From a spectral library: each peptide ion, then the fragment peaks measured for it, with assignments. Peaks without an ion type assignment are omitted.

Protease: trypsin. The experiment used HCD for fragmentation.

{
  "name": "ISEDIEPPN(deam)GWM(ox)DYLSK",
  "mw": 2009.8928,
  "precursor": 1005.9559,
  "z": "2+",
  "Mz": [147.113, 159.091, 173.129, 183.113, 201.123, 216.134, 234.145, 310.139, 312.155, 314.097, 330.164, 332.108, 340.152, 347.227, 358.161, 417.197, 427.181, 445.192, 510.293, 625.323, 708.358, 951.457, 1015.451, 1066.485, 1130.481, 1163.537, 1227.550, 1260.595, 1324.590],
  "I": [11, 10, 15, 17, 61, 6, 23, 9, 25, 12, 8, 100, 7, 10, 18, 17, 12, 46, 12, 8, 7, 16, 8, 16, 8, 13, 5, 25, 15],
  "assignment": ["y1", "immonium W", "a2", "b2-18", "b2", "y2-18", "y2", "int PPN(deam)", "b3-18", "int SED-18", "b3", "int SED", "int EDI-18", "y3", "int EDI", "a4", "b4-18", "b4", "y4", "y5", "y6-64", "y8-64", "y8", "y9-64", "y9", "y10-64", "y10", "y11-64", "y11"]
}
Estimated confidence: strong, 85%
Not ruled out: ISEDIEPPN(deam)GW(ox)MDYLSK (very weak, 10%)

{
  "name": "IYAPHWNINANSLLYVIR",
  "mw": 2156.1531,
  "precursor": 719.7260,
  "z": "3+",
  "Mz": [158.092, 159.091, 175.119, 249.159, 271.176, 277.153, 288.202, 315.164, 387.270, 550.334, 648.326, 663.419, 776.505, 863.534, 882.427, 960.552, 977.584, 1048.630, 1109.555],
  "I": [23, 18, 100, 57, 19, 34, 17, 12, 14, 41, 9, 37, 16, 20, 9, 8, 16, 11, 9],
  "assignment": ["y1-17", "immonium W", "y1", "a2", "y2-17", "b2", "y2", "int NSL", "y3", "y4", "int PHWNI", "y5", "y6", "y7", "b7", "y8-17", "y8", "y9", "b9"]
}
Estimated confidence: very strong, 99%